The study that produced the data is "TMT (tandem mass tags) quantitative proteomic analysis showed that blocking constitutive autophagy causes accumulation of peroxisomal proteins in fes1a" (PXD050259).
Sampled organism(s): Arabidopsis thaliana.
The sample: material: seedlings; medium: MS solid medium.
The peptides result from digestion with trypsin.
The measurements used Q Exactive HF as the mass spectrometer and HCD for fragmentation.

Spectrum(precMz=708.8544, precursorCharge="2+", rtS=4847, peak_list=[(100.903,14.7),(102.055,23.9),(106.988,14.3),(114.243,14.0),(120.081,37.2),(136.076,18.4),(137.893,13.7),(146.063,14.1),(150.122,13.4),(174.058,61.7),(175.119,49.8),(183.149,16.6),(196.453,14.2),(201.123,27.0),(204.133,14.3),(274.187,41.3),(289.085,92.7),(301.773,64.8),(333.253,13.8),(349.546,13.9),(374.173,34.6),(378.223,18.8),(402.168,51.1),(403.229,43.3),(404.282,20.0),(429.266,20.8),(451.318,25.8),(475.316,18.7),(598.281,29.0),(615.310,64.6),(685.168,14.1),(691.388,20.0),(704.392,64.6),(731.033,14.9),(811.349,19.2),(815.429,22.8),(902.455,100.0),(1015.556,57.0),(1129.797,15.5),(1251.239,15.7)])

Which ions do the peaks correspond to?
y1 175.119, y2 274.187, y3 403.229, y5 615.310, y7 815.429, y8 902.455, b1 174.058, b2 289.085, b3 402.168, y5-NH3 598.281, a1 146.063, a3 374.173, LS internal 201.123, immonium E 102.055

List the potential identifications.
[+42.0106]-MDLLSSLPDEVR
Match confidence: near certain

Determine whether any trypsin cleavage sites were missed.
No missed cleavages.

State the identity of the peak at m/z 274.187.
m/z 274.187: y2, the last 2 residues (VR), charge 1+.

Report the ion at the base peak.
You are looking at y8 at m/z 902.455, which corresponds to the last 8 residues (SSLPDEVR), charge 1+.

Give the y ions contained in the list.
y1, y2, y3, y5, y7 and y8.